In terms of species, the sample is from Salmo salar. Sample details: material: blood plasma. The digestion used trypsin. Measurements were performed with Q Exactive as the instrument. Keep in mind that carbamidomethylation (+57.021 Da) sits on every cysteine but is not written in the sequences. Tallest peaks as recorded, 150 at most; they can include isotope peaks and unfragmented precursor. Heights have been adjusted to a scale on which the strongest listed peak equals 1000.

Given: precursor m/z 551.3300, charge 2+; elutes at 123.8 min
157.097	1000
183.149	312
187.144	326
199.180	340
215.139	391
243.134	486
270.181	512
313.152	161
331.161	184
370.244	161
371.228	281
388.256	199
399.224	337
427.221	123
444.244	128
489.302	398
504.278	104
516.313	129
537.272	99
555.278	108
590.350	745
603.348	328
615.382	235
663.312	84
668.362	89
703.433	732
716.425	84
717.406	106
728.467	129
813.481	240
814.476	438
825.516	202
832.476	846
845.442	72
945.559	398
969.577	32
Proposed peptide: [+43.0058]-IIELTTQLK
ID confidence: 0.90
Modifications: carbamylation on the N-terminus | Chemical formula: C49H88N12O16 | Error: +1.2 ppm | Matched intensity: 69% | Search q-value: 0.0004 | From protein: Leucine-rich repeat-containing protein DDB_G0290503 isoform X1 (LOC106569441, A0ABM3CUI0) | Protein's organism: Salmo salar | Measured neutral mass: 1100.645 Da
Peak annotations:
- 157.097: b1
- 187.144: internal LT-CO
- 215.139: internal LT
- 243.134: internal IE
- 270.181: b2
- 313.152: internal TTQ-H2O
- 331.161: internal TTQ
- 370.244: y3-H2O
- 371.228: a3
- 388.256: y3
- 399.224: b3
- 444.244: internal LTTQ
- 489.302: y4
- 590.350: y5
- 703.433: y6
- 832.476: y7
- 945.559: y8